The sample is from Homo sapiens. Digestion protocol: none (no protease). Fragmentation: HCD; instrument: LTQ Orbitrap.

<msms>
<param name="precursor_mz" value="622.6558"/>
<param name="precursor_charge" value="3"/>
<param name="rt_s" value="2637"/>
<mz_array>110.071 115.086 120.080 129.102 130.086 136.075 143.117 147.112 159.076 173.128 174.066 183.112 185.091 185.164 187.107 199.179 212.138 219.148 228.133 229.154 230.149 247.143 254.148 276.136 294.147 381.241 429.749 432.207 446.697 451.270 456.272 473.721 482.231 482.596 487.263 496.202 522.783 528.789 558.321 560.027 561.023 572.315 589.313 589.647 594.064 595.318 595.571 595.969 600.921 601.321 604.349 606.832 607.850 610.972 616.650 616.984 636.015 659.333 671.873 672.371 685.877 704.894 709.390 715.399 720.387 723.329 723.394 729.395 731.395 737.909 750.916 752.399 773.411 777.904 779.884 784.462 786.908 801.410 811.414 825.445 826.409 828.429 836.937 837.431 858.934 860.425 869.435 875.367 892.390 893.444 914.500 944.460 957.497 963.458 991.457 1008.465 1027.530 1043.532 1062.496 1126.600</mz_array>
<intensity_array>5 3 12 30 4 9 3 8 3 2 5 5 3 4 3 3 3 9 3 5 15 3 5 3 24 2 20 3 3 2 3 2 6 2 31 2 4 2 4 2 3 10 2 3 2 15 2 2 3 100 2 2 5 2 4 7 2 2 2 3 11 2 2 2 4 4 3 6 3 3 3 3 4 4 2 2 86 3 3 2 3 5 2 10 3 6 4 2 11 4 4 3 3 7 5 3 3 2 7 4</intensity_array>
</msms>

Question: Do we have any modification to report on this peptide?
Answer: Yes. Present: oxidation on M15.

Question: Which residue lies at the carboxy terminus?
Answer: Residue: lysine (K).

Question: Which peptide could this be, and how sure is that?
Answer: LIGRRFDDAVVQSDM[+15.9949]K (prob. 99%)

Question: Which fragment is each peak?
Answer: {"imm F": 120.080, "y1-18": 129.102, "y1-17": 130.086, "y1": 147.112, "a2": 199.179, "b4-17(2+)": 212.138, "internal VQ": 228.133, "y2-64": 230.149, "y2-18": 276.136, "y2": 294.147, "b7(2+)": 429.749, "y4-64": 432.207, "b8(2+)": 487.263, "y4": 496.202, "b9(2+)": 522.783, "b10(2+)": 572.315, "precursor-64(3+)": 601.321, "precursor-18(3+)": 616.650, "precursor-17(3+)": 616.984, "y6-64": 659.333, "b12(2+)": 685.877, "b13-18(2+)": 720.387, "y6": 723.329, "b13(2+)": 729.395, "b14-18(2+)": 777.904, "b14(2+)": 786.908, "b15(2+)": 860.425, "y8": 893.444, "y9-64": 944.460, "y9": 1008.465, "b9-17": 1027.530, "b10-17": 1126.600}

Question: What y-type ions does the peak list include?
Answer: y1, y2, y4, y6, y8 and y9.

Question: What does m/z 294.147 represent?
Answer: Ion y2 is the peak at m/z 294.147: the last 2 residues (MK), charge 1+.

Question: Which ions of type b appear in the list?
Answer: b7, b8, b9, b10, b12, b13, b14 and b15.

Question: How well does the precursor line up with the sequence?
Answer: Since the calculated m/z is 622.6561, the error works out to -0.5 ppm.